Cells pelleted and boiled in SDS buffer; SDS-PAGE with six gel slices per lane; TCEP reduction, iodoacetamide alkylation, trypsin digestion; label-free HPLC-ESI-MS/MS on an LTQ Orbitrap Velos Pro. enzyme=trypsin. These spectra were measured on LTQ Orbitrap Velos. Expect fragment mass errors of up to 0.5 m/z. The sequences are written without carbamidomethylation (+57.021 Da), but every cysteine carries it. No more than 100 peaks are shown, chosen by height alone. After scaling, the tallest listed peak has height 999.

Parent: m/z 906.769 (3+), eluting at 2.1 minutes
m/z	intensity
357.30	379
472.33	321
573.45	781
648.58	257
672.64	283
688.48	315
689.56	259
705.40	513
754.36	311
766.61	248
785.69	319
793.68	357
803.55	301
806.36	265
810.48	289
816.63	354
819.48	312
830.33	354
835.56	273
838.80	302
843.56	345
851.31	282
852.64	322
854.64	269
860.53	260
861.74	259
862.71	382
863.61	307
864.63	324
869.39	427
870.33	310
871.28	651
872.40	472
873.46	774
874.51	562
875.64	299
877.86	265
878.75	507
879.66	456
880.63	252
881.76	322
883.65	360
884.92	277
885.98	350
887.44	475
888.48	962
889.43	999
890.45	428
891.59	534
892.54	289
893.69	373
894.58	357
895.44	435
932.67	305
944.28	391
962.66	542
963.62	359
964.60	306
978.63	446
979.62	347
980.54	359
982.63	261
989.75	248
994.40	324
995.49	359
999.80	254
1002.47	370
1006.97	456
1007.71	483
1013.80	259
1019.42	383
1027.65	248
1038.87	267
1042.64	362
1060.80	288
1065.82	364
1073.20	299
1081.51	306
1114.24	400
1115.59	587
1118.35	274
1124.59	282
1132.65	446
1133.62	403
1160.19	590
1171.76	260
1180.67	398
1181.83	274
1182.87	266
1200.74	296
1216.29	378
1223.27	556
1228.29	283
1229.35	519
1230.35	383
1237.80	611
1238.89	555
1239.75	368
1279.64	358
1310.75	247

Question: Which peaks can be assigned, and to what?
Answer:
357.30  y3
472.33  y4
573.45  y5
672.64  y6
819.48  y7
1310.75  y11
871.28  y15++
999.80  y18++
1160.19  y21++
978.63  b10
648.58  b13++
806.36  b16++

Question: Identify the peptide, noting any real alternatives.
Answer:
1) SALQYASSVAGLM[+15.9949]ITTECM[+15.9949]VTDLPK 99%

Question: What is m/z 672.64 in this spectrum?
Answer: What appears at m/z 672.64 is y6, namely the last 6 residues (VTDLPK), charge 1+.

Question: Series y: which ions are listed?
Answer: y3, y4, y5, y6, y7, y11, y15, y18 and y21.

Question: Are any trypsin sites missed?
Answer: No missed sites.